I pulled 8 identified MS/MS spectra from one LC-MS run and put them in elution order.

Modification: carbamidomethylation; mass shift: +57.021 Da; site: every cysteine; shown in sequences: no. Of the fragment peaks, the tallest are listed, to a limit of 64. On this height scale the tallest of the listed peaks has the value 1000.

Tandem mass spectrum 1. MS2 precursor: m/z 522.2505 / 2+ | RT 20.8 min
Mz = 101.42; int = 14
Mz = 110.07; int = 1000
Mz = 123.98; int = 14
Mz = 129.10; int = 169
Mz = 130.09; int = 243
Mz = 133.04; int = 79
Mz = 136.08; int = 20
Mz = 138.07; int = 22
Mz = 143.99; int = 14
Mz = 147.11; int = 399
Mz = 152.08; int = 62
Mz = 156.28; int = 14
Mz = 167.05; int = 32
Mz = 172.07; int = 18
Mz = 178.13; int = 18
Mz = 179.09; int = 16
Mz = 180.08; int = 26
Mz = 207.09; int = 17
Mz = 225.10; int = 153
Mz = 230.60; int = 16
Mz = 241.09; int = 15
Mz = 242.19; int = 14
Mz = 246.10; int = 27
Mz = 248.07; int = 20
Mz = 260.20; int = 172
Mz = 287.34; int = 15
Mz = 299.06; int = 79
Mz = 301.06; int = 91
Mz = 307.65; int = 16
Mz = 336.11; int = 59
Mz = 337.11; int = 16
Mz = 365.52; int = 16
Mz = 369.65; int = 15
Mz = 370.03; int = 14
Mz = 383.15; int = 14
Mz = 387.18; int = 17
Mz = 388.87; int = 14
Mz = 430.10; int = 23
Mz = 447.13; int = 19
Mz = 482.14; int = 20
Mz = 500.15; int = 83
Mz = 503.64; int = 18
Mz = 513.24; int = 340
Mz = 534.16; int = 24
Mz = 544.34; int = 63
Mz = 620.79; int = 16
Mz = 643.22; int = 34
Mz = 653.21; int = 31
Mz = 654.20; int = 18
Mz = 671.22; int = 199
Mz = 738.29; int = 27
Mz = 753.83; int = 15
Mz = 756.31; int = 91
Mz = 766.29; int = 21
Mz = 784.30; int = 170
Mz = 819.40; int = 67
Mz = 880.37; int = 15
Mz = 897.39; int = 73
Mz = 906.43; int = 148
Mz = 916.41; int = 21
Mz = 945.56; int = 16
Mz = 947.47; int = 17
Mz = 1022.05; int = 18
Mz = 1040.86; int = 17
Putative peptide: HSCDNGIIK (secure, 99%)
Modifications: only the fixed ones
Calculated monoisotopic mass: 1042.4866 Da
Protein: Bm5638 (Bm5638, A0A0J9XNP2)
Species: Brugia malayi
Observed mass: 1042.486 Da
Order not shown by the fragments: C3-D4, N5-G6
Fragment assignments: 147.11: y_1, 260.20: y_2, 544.34: y_5, 819.40: y_7, 906.43: y_8, 225.10: b_2, 500.15: b_4, 671.22: b_6, 336.11: b_6^2+, 784.30: b_7, 897.39: b_8, 129.10: y_1-18, 130.09: y_1-17, 242.19: y_2-18, 207.09: b_2-18, 482.14: b_4-18, 653.21: b_6-18, 654.20: b_6-17, 766.29: b_7-18, 880.37: b_8-17, 643.22: a_6, 756.31: a_7, 513.24: parent-18^2+, 172.07: internal-NG, 248.07: internal-SC, 447.13: internal-CDNG, 110.07: H immonium, 133.04: C(cam) immonium

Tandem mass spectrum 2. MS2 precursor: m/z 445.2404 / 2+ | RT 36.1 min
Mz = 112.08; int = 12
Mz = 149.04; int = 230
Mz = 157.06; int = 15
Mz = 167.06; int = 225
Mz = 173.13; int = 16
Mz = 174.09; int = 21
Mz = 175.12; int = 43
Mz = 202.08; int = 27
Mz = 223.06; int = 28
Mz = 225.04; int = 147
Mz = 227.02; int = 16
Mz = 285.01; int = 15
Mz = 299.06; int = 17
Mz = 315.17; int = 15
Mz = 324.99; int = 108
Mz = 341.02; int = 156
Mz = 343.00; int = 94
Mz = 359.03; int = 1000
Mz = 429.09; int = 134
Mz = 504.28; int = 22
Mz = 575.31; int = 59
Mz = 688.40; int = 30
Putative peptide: NSLATIDR (probable, 90%)
Modifications: none
Calculated monoisotopic mass: 888.4665 Da
Protein: V-type proton ATPase subunit C (bma-vha-11, A0A0K0IZV8)
Species: Brugia malayi
Observed mass: 888.466 Da
Order not shown by the fragments: N1-S2, T5-D7
Fragment assignments: 175.12: y_1, 504.28: y_4, 575.31: y_5, 688.40: y_6, 202.08: b_2, 315.17: b_3, 174.09: a_2

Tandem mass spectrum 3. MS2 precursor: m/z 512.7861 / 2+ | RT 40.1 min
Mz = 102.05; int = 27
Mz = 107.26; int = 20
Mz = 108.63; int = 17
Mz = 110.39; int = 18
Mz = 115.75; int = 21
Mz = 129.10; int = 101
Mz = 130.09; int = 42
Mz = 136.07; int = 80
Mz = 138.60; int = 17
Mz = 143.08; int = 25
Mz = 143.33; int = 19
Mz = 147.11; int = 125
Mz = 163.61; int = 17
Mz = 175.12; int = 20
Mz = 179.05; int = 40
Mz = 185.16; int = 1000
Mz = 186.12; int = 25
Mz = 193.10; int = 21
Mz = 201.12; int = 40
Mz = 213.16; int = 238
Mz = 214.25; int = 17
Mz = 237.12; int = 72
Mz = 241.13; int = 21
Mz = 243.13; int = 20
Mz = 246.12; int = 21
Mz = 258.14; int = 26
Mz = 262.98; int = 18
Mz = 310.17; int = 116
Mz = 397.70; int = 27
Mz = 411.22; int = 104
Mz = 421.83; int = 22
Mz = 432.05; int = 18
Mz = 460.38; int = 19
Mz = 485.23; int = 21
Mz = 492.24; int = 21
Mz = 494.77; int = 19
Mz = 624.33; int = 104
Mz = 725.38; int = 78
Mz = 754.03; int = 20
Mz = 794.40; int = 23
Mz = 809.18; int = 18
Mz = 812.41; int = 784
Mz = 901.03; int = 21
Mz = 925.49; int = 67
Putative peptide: VISTGGVTYK (secure, 99%)
Modifications: none
Calculated monoisotopic mass: 1023.5601 Da
Observed mass: 1023.558 Da
Order not shown by the fragments: G5-V7
Fragment assignments: 147.11: y_1, 310.17: y_2, 411.22: y_3, 624.33: y_6, 725.38: y_7, 812.41: y_8, 925.49: y_9, 213.16: b_2, 129.10: y_1-18, 130.09: y_1-17, 794.40: y_8-18, 397.70: y_8-18^2+, 185.16: a_2, 201.12: internal-IS, 258.14: internal-GVT, 136.07: Y immonium

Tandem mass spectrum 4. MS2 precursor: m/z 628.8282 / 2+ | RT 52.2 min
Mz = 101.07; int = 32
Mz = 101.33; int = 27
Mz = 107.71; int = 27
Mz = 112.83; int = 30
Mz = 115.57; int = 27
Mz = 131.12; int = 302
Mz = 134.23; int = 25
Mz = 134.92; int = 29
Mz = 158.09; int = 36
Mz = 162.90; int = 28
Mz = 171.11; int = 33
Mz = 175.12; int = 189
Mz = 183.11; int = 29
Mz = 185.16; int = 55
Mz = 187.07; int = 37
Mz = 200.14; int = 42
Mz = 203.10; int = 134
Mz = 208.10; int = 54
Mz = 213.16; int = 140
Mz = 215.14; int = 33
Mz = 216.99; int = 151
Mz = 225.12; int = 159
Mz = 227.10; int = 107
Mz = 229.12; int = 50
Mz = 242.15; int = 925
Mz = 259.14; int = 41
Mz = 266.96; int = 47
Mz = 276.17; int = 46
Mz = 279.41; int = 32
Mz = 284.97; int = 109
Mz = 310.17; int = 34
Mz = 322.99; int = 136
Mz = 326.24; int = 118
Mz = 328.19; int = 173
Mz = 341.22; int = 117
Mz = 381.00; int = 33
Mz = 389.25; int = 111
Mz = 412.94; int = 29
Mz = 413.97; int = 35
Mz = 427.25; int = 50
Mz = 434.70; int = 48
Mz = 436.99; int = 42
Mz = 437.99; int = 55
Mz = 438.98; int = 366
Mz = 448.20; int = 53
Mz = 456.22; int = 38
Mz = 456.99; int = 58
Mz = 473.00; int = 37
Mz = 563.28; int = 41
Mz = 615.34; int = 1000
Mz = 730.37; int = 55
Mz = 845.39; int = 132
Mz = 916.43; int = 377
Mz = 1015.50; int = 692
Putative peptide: IQVADDPELTR (secure, 99%)
Modifications: none
Calculated monoisotopic mass: 1255.6408 Da
Protein: Bm4040 (Bm4040, A0A0J9YB66)
Species: Brugia malayi
Observed mass: 1255.642 Da
Order not shown by the fragments: I1-Q2, P7-E8
Fragment assignments: 175.12: y_1, 276.17: y_2, 389.25: y_3, 615.34: y_5, 730.37: y_6, 845.39: y_7, 916.43: y_8, 1015.50: y_9, 242.15: b_2, 341.22: b_3, 158.09: y_1-17, 259.14: y_2-17, 563.28: y_10-18^2+, 225.12: b_2-17, 171.11: internal-VA, 187.07: internal-AD, 215.14: internal-LT, 227.10: internal-PE, 101.07: Q immonium

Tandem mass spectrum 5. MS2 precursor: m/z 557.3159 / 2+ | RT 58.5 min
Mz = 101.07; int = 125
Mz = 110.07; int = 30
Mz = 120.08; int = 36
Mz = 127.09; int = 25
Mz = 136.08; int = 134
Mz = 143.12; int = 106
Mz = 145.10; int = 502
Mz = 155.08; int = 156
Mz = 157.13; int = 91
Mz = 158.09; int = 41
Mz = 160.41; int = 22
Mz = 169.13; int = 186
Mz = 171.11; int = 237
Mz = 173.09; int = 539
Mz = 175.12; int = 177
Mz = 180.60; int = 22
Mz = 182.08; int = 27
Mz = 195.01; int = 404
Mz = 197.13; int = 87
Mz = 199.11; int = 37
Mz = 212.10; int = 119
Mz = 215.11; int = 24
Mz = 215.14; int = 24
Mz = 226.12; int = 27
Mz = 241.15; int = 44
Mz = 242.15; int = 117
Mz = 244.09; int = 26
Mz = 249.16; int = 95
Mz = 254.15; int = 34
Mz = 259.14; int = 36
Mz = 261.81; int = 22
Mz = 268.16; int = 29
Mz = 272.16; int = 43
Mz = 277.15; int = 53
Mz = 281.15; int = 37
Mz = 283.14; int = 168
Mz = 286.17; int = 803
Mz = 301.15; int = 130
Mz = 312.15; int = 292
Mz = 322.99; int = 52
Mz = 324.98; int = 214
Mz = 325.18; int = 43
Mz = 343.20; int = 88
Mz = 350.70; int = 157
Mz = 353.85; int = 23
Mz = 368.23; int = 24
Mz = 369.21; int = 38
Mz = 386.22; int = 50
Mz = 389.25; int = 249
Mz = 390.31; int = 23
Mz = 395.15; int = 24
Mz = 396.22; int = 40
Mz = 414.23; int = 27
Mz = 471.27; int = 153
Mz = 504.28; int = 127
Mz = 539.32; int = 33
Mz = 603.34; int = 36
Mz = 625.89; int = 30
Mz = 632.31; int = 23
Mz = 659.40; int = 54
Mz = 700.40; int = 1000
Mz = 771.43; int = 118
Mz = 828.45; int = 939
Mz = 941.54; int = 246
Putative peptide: TAIGAPVDLTR (secure, 99%)
Modifications: none
Calculated monoisotopic mass: 1112.6190 Da
Observed mass: 1112.617 Da
Order not shown by the fragments: T1-A2, L9-T10
Fragment assignments: 175.12: y_1, 389.25: y_3, 504.28: y_4, 603.34: y_5, 700.40: y_6, 350.70: y_6^2+, 771.43: y_7, 386.22: y_7^2+, 828.45: y_8, 941.54: y_9, 471.27: y_9^2+, 173.09: b_2, 286.17: b_3, 343.20: b_4, 414.23: b_5, 158.09: y_1-17, 259.14: y_2-17, 155.08: b_2-18, 268.16: b_3-18, 325.18: b_4-18, 396.22: b_5-18, 145.10: a_2, 143.12: internal-IG-28, 169.13: internal-PV-28, 171.11: internal-IG, 197.13: internal-PV, 215.14: internal-LT, 226.12: internal-GAP, 242.15: internal-AIG, 312.15: internal-PVD

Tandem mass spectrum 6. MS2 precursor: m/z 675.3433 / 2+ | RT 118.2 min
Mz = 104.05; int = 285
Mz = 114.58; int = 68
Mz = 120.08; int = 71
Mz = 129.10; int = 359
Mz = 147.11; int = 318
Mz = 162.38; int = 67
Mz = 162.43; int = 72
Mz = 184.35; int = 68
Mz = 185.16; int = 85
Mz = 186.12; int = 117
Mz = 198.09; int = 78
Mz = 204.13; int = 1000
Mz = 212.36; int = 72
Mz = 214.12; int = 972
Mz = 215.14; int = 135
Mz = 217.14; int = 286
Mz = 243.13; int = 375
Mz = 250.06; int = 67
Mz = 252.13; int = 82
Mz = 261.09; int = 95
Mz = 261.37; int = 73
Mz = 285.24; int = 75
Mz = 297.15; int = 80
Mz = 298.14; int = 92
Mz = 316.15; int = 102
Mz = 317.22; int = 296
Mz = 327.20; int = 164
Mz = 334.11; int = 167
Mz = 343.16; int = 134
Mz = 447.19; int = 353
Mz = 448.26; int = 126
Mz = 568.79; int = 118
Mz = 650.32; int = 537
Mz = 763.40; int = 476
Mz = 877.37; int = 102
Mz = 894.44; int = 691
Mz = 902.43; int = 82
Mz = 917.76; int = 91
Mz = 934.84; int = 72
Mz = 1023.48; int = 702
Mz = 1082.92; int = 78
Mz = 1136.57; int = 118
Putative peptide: GGVIEMLSDMIGK (secure, 99%)
Modifications: none
Calculated monoisotopic mass: 1348.6731 Da
Protein: Bm7154, isoform b (Bma-clp-1.2, A0A0K0JR49)
Species: Brugia malayi
Observed mass: 1348.672 Da
Order not shown by the fragments: G1-V3, S8-D9
Fragment assignments: 147.11: y_1, 204.13: y_2, 317.22: y_3, 448.26: y_4, 650.32: y_6, 763.40: y_7, 894.44: y_8, 1023.48: y_9, 1136.57: y_10, 568.79: y_10^2+, 214.12: b_3, 327.20: b_4, 902.43: b_9, 129.10: y_1-18, 186.12: a_3, 215.14: internal-IE-28, 243.13: internal-IE, 261.09: internal-EM, 298.14: internal-LSD-18, 316.15: internal-LSD, 334.11: internal-SDM, 447.19: internal-MLSD, 104.05: M immonium

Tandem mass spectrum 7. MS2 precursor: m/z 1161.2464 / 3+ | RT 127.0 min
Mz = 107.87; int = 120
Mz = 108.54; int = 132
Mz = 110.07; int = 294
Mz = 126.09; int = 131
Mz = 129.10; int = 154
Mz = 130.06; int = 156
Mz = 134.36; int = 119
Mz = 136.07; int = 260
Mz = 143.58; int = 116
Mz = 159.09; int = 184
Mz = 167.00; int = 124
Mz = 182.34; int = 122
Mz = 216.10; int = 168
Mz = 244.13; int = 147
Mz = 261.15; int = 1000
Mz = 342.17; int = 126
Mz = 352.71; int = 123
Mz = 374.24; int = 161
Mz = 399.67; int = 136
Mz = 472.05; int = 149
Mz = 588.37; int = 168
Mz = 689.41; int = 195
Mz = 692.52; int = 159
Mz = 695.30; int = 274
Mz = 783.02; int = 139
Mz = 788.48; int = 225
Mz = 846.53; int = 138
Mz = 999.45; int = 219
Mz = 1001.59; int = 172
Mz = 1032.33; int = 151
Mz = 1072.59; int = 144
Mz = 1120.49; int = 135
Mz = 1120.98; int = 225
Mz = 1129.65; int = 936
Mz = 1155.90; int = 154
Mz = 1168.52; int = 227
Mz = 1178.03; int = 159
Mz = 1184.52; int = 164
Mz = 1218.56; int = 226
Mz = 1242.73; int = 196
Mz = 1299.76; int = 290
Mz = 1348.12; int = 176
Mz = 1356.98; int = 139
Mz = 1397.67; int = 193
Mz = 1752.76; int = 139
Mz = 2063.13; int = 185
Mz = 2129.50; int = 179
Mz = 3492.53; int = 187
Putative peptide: DQGGIHSPPESLVYDGENTWGIGANVVTTLINK (probable, 90%)
Modifications: none
Calculated monoisotopic mass: 3480.7161 Da
Protein: BMA-IFB-1, isoform b (bma-ifb-1, A0A0J9XVJ6)
Species: Brugia malayi
Observed mass: 3480.717 Da
Order not shown by the fragments: D1-S7, P8-L12, V13-W20, G23-A24, N25-V26, T29-L30, N32-K33
Fragment assignments: 261.15: y_2, 374.24: y_3, 588.37: y_5, 689.41: y_6, 788.48: y_7, 1001.59: y_9, 1129.65: y_11, 1242.73: y_12, 1299.76: y_13, 695.30: b_7, 1218.56: b_12, 1120.49: b_21^2+, 129.10: y_1-18, 244.13: y_2-17, 1168.52: b_22-17^2+, 216.10: a_2, 342.17: internal-GANV, 110.07: H immonium, 136.07: Y immonium, 159.09: W immonium, 1120.98: b_21^2+ isotope

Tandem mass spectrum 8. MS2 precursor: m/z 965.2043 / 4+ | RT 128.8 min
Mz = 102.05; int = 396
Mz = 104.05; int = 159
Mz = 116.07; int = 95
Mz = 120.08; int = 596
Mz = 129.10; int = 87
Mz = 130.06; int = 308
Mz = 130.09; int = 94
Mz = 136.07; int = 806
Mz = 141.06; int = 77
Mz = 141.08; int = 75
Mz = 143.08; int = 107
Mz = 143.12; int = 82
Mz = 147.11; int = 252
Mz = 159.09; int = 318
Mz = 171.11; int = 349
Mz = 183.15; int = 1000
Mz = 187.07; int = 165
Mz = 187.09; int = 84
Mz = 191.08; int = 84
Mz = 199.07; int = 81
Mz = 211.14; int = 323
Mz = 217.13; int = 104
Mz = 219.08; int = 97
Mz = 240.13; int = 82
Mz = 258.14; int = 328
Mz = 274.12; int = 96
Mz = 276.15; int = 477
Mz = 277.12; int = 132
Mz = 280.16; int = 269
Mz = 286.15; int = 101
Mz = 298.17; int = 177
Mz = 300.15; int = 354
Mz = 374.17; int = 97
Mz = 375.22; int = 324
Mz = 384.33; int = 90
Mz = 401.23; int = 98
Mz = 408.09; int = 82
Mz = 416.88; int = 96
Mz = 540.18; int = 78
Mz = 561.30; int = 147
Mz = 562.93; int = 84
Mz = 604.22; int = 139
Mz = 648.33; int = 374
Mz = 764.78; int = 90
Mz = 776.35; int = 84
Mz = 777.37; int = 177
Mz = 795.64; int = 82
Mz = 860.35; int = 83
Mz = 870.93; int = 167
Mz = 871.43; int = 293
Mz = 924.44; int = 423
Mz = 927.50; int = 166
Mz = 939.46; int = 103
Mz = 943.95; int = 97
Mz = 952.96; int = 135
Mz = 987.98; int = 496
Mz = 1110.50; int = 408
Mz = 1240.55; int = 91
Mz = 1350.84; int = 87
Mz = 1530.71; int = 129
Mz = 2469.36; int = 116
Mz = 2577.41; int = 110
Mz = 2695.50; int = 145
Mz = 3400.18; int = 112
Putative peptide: IGEVQMLRPFEDDPIYAPISMDTEGEFESWVEK (probable, 90%)
Modifications: none
Calculated monoisotopic mass: 3856.7852 Da
Protein: Calsequestrin (bma-csq-1, A0A0H5SQK7)
Species: Brugia malayi
Observed mass: 3856.788 Da
Order not shown by the fragments: I1-G2, V4-R8, P9-D13, P14-I15, Y16-A17, P18-E24, G25-E26
Fragment assignments: 147.11: y_1, 276.15: y_2, 375.22: y_3, 561.30: y_4, 648.33: y_5, 777.37: y_6, 924.44: y_7, 1110.50: y_9, 171.11: b_2, 300.15: b_3, 927.50: b_8, 1530.71: b_13, 870.93: b_15^2+, 987.98: b_17^2+, 129.10: y_1-18, 130.09: y_1-17, 258.14: y_2-18, 130.06: y_2-17^2+, 943.95: b_16-17^2+, 143.12: a_2, 183.15: internal-PI-28, 187.07: internal-GE, 191.08: internal-SM-28, 211.14: internal-PI, 219.08: internal-SM, 274.12: internal-SW, 277.12: internal-FE, 280.16: internal-PIS-18, 286.15: internal-WV, 298.17: internal-PIS, 374.17: internal-PFE, 401.23: internal-MLR, 604.22: internal-PFEDD, 102.05: E immonium, 104.05: M immonium, 120.08: F immonium, 136.07: Y immonium, 159.09: W immonium, 871.43: b_15^2+ isotope

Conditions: Derived from Brugia malayi. Sample conditions: material: whole worms; time: adult female; treatment: PNGase F deglycosylation in 18O water; extract: total tryptic peptides (no enrichment). Cleaved with trypsin. The instrument in this experiment was Q Exactive; ions were fragmented by HCD.